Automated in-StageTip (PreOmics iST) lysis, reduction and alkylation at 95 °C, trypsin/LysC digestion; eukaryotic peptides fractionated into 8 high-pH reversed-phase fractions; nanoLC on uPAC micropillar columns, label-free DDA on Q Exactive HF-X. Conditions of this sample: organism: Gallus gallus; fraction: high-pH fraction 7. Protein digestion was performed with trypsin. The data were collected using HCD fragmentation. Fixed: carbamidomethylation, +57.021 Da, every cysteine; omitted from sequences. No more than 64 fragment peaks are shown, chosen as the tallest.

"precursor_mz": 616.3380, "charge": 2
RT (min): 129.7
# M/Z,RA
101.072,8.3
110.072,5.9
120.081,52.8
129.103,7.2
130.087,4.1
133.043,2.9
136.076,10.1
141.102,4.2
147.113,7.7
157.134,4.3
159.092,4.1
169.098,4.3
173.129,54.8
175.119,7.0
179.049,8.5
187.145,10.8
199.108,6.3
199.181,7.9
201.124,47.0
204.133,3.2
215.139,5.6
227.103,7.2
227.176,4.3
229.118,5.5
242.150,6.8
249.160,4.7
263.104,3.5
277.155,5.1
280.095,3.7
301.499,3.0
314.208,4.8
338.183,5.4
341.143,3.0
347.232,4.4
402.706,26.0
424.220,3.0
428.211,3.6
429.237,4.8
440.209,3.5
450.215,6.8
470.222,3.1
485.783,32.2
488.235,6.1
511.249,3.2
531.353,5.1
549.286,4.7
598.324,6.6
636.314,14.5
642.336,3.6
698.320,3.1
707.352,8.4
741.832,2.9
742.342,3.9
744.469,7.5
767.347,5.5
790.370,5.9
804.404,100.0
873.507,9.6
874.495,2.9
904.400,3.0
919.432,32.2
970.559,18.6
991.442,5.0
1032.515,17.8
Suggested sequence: GGFPENVAISLK [firm]
Mods: none
Elemental formula: C56H90N14O17
Monoisotopic mass: 1230.6608 Da
Precursor mass error: +0.5 ppm
Share of listed intensity explained: 23%
Cleavages seen: 6 of 11
Protein match: Interferon stimulated exonuclease 20kDa-like 2 (ISG20L2, A0A3Q2UDN4)
Protein's organism: Gallus gallus
Neutral mass: 1230.661 Da
Identified fragments:
- imm(F), 120.081
- y9^2, 485.783
- y9, 970.559
- y8, 873.507
- y1, 147.113
- y7, 744.469
- y1-H2O, 129.103
- y5, 531.353
- internal ISL, 314.208
- y3, 347.232
- y1-NH3, 130.087
- internal PENVA, 511.249